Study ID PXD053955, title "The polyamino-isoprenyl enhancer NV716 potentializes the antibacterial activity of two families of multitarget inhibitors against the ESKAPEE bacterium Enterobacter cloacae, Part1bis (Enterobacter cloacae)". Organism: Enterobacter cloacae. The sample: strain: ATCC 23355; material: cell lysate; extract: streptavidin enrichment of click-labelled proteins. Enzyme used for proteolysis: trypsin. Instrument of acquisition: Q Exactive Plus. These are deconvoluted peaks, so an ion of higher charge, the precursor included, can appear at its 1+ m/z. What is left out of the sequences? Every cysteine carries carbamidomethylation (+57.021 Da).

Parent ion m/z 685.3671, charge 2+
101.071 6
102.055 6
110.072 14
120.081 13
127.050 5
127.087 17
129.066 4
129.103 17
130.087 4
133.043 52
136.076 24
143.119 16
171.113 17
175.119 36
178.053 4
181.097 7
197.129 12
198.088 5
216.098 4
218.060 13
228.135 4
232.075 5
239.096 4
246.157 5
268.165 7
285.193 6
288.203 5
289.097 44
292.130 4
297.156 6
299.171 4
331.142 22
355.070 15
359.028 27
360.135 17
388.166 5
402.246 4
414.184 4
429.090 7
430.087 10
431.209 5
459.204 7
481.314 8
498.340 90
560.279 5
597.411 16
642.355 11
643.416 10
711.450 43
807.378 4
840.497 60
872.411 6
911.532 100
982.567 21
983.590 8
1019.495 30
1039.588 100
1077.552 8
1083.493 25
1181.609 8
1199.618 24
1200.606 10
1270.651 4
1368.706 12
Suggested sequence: VACGAAENVPLIR
Confidence: 99%
PTMs: only the fixed ones
Error: +0.9 ppm
Bonds covered: 11 of 12
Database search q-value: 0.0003
Order not shown by the fragments: P10-L11
Peak labels:
101.071  internal GA-CO
102.055  immonium E
129.066  internal GA
133.043  immonium C(cam)
143.119  a2
171.113  b2
175.119  y1
197.129  internal VP
218.060  internal CG
232.075  internal AC
288.203  y2
289.097  internal ACG
331.142  b3
360.135  internal ACGA
388.166  b4
431.209  a5
459.204  b5
481.314  y4-NH3
498.340  y4
597.411  y5
711.450  y6
840.497  y7
911.532  y8
982.567  y9
1039.588  y10
1181.609  y11-H2O
1199.618  y11
1270.651  y12